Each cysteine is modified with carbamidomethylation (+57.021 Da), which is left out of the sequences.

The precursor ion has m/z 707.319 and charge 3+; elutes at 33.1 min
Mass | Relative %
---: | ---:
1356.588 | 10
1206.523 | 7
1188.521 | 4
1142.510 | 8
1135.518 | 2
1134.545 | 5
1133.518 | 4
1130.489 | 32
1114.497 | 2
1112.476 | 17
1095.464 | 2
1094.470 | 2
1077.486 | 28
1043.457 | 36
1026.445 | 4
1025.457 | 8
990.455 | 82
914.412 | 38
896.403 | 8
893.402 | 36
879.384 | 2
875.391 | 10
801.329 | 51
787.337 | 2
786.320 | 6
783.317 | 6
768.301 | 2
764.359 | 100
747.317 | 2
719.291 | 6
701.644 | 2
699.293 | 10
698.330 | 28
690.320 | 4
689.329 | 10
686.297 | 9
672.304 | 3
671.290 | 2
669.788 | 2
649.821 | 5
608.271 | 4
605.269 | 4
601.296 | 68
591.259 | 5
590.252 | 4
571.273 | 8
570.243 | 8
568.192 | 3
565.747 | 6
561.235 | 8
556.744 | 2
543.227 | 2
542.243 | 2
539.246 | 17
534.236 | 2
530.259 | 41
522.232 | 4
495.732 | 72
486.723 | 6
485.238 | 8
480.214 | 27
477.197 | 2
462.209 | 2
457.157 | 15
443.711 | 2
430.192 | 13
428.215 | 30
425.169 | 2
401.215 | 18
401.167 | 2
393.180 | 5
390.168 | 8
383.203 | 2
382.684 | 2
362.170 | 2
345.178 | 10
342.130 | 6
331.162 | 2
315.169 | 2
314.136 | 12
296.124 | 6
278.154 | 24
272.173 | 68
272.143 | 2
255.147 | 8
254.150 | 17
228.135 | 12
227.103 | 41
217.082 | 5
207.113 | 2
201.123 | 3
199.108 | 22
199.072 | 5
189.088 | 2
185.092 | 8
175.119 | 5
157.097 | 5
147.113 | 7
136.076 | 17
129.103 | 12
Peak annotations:
y_1	175.12
y_2	272.17
y_3	401.22
y_4	530.26
y_5	601.30
y_6	764.36
y_6++	382.68
y_7	893.40
y_8	990.46
y_8++	495.73
y_9	1077.49
y_9++	539.25
y_10	1206.52
b_3	345.18
b_5	571.27
b_6	686.30
b_7	801.33
b_7++	401.17
b_8	914.41
b_9	1043.46
b_9++	522.23
b_10	1130.49
b_10++	565.75
b_12	1356.59
y_2-NH3	255.15
y_3-H2O	383.20
y_7-H2O	875.39
y_8-H2O++	486.72
y_10-H2O	1188.52
y_15-H2O++	879.38
b_2-NH3	199.11
b_7-H2O	783.32
b_8-H2O	896.40
b_10-H2O	1112.48
b_10-H2O++	556.74
b_11-H2O++	605.27
b_12-H2O++	669.79
b_14-NH3++	787.34
precursor-NH3+++	701.64
int(SP-CO)	157.10
int(SP)	185.09
int(SE-CO)	189.09
int(SE-H2O)	199.07
int(SE)	217.08
int(EP)	227.10
int(SEP-H2O)	296.12
int(SEP)	314.14
int(PED)	342.13
int(PEY)	390.17
int(PEDD)	457.16
int(SPEY)	477.20
int(PEDDI)	570.24
int(PEYAE)	590.25
int(PEYAEE)	719.29
immonium Y	136.08
Best match: KSEPEDDIESPEYAEEPR 99%
Theoretical neutral mass: 2118.9229 Da
Protein's organism: Homo sapiens
Neutral mass: 2118.935 Da
Stretches of unproven order: K1-E3, P4-E5

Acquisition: The specimen is from Homo sapiens. Precursors were fragmented using HCD.